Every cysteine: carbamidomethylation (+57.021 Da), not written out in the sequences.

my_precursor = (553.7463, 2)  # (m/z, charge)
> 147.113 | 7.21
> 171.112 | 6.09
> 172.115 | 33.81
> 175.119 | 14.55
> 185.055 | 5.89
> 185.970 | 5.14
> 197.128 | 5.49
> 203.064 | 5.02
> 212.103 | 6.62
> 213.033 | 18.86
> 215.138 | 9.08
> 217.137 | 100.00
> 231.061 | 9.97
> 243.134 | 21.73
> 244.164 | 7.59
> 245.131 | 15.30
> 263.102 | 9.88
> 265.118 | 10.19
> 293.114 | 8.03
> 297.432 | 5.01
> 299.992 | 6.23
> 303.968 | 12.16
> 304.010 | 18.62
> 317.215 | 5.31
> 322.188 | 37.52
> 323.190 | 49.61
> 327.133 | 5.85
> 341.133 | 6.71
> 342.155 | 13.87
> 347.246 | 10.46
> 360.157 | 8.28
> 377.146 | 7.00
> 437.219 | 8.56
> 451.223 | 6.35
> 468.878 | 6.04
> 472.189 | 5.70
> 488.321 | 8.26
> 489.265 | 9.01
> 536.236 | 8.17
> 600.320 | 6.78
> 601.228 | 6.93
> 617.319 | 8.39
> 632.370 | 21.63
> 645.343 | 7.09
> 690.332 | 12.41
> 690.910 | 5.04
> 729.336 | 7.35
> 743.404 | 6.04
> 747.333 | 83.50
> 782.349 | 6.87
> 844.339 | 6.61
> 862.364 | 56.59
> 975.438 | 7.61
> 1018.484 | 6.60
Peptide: MIDPNMEEK
Est. probability: 98%
Molecular formula: C45H75N11O17S2; Precursor mass error: -0.3 ppm; Cleavages seen: 5 of 8; Protein match: Regulator of G-protein signaling 9 (rgs9b, A0A8M9PWJ6); Neutral mass: 1105.478 Da; Residues whose order the peaks leave open: P4-N5, M6-E8
Ion assignments: y(1) (147.11) | a(2) (217.14) | b(2) (245.13) | b(3) (360.16) | y(4) (536.24) | PNMEE internal (601.23) | y(6) (747.33) | y(7)-H2O (844.34) | y(7) (862.36) | y(8) (975.44)

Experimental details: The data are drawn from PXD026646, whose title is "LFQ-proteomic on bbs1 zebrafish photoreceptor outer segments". The specimen is from Danio rerio. Conditions of this sample: material: photoreceptor outer segments (retina); genotype: bbs1 knockout; time: adult, 5 months; extract: sucrose gradient enriched outer segments. Digestion of the proteins employed trypsin. Run on Q Exactive HF, fragmented with HCD.